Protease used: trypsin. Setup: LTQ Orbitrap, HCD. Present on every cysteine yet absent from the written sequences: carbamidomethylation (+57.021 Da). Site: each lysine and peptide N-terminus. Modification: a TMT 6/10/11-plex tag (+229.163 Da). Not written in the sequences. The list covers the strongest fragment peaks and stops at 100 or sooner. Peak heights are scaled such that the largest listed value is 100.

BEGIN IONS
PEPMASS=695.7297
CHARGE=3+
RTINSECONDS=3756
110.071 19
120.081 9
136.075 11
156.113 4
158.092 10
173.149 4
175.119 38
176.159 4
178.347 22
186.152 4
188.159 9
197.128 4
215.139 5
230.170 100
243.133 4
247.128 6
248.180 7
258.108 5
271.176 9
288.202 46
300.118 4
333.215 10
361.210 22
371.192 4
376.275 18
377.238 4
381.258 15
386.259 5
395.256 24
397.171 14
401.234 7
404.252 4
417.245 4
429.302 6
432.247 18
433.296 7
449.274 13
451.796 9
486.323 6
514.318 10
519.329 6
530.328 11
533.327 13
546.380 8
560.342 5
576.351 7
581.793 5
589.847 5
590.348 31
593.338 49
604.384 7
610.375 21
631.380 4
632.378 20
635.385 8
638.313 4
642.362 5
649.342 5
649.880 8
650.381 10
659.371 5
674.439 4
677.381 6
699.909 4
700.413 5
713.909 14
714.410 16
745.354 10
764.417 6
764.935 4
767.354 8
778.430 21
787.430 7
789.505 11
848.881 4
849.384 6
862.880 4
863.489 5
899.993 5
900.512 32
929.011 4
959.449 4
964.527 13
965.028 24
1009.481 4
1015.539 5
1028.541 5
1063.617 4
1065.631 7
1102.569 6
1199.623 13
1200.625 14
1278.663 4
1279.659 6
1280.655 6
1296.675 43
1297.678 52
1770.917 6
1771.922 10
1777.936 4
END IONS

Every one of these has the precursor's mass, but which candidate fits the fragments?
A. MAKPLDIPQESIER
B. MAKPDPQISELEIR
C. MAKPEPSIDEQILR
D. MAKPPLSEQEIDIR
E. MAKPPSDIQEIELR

It is E, MAKPPSDIQEIELR. The matched b and y ions number 8 for A, 13 for B, 9 for C, 9 for D and 19 for E.

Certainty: almost certain, 99%
Labelled peaks:
| m/z | ion |
|---|---|
| 158.092 | y1-NH3 |
| 175.119 | y1 |
| 230.170 | whole tag |
| 271.176 | y2-NH3 |
| 288.202 | y2 |
| 300.118 | internal PSD |
| 333.215 | a1 |
| 361.210 | b1 |
| 371.192 | internal IQE |
| 395.256 | b3^2 |
| 397.171 | internal PPSD |
| 404.252 | a2 |
| 417.245 | y3 |
| 432.247 | b2 |
| 530.328 | y4 |
| 593.338 | b7^2 |
| 638.313 | internal PPSDIQ |
| 649.880 | b8^2 |
| 650.381 | b8^2 isotope |
| 659.371 | y5 |
| 713.909 | b9^2 |
| 714.410 | b9^2 isotope |
| 778.430 | b10^2 |
| 787.430 | y6 |
| 789.505 | b3 |
| 900.512 | y7 |
| 1015.539 | y8 |
| 1102.569 | y9 |
| 1199.623 | y10 |
| 1200.625 | y10 isotope |
| 1278.663 | y11-H2O |
| 1279.659 | y11-NH3 |
| 1280.655 | y11-NH3 isotope |
| 1296.675 | y11 |
| 1297.678 | y11 isotope |